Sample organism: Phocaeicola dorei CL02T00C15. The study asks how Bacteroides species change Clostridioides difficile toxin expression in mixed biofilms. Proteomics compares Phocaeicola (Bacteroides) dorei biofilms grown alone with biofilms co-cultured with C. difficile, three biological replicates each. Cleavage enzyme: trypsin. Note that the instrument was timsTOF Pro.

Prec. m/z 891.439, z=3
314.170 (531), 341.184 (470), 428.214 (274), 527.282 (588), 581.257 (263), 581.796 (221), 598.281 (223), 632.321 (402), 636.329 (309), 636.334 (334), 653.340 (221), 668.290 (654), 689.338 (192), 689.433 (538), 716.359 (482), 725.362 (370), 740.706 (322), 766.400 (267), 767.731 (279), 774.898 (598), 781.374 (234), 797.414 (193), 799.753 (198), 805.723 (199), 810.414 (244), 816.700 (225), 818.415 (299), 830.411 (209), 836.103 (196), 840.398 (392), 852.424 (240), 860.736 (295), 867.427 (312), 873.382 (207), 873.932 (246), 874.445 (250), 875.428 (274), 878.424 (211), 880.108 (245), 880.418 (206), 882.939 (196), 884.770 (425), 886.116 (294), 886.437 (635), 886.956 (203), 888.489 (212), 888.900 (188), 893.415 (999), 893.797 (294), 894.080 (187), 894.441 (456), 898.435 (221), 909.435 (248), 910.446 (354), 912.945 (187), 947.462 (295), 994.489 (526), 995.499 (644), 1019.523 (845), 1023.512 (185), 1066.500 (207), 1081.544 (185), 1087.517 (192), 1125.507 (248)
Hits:
  GATIHVETGQPATWVSEGAISDFNGK (good)
Calculated monoisotopic mass: 2671.2878 Da
Intensity explained: 19%
Bonds covered: 7 of 25
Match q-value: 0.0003
Residues the ladder does not order: G1-Q10, P11-A12, G18-K26
Fragment assignments:
581.796  b12^2+
632.321  b13^2+
716.359  b14-18^2+
725.362  b14^2+
774.898  b15^2+
818.415  b16^2+
873.932  b17-18^2+
882.939  b17^2+
994.489  b10
995.499  b10 isotope